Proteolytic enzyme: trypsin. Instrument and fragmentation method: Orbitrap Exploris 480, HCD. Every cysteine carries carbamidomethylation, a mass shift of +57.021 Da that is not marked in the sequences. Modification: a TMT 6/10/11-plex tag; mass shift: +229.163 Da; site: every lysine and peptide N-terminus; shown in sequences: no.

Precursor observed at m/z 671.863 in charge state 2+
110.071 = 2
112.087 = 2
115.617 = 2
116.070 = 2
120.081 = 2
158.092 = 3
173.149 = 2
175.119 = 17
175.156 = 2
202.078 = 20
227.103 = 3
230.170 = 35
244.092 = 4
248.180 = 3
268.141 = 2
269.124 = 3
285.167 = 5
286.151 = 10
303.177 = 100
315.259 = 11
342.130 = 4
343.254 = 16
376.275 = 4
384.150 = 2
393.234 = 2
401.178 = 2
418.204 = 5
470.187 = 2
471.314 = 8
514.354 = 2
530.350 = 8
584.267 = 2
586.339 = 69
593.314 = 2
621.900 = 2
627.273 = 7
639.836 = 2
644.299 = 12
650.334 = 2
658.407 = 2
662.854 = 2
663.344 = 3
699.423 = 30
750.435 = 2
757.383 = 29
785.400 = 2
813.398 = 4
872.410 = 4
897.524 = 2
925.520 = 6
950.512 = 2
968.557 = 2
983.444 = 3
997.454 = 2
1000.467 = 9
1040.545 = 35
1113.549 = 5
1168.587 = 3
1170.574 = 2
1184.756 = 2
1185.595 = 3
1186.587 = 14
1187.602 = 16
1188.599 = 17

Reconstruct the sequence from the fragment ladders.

The neutral mass of the precursor (m/z 671.863, 2+) is 1341.711 Da.

Reading from the C-terminal end, the y series starts at water plus a proton (19.018):
y1 175.119: +156.101 = R
y2 303.177: +128.058 = Q
y3 418.204: +115.027 = a gap consistent with D
y5 644.299: +226.095 = a gap that may be E + P (this step gives no order)
y6 757.383: +113.084 = L/I
y7 872.410: +115.027 = D
y8 1000.467: +128.057 = Q
Subtracting the last y ion from MH+: 342.25 = L/I with the terminal +229.16

b series read N-terminus first; origin at a proton (1.007):
b1 343.254: +342.247 = L/I with the terminal +229.16
b2 471.314: +128.060 = Q
b3 586.339: +115.025 = D
b4 699.423: +113.084 = L/I
b6 925.520: +226.097 = a gap that may be E + P (this step gives no order)
b7 1040.545: +115.025 = a gap consistent with D
Final b -> MH+ less water: 284.16 = a gap that may be Q + R (this step gives no order)

Putting the steps together: LQDL{226.097}{115.025}QR. This is not a full sequence. L is written for L/I.

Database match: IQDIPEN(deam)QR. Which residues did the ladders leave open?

PE weighs 226.095, for the gap of 226.097.
N(deam) weighs 115.027, for the gap of 115.025.
Total: 1341.709 Da calculated, 1341.711 Da from the precursor.

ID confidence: secure
What each peak is:
  112.087 immonium R-NH3
  158.092 y1-NH3
  175.119 y1
  227.103 int(PE)
  230.170 intact tag
  244.092 int(QD)
  285.167 y2-H2O
  286.151 y2-NH3
  303.177 y2
  315.259 a1
  342.130 int(PEN(deam))
  343.254 b1
  401.178 y3-NH3
  418.204 y3
  470.187 int(PEN(deam)Q)
  471.314 b2
  586.339 b3
  627.273 y5-NH3
  644.299 y5
  662.854 parent-H2O^2
  663.344 parent-NH3^2
  699.423 b4
  757.383 y6
  872.410 y7
  897.524 a6
  925.520 b6
  983.444 y8-NH3
  1000.467 y8
  1040.545 b7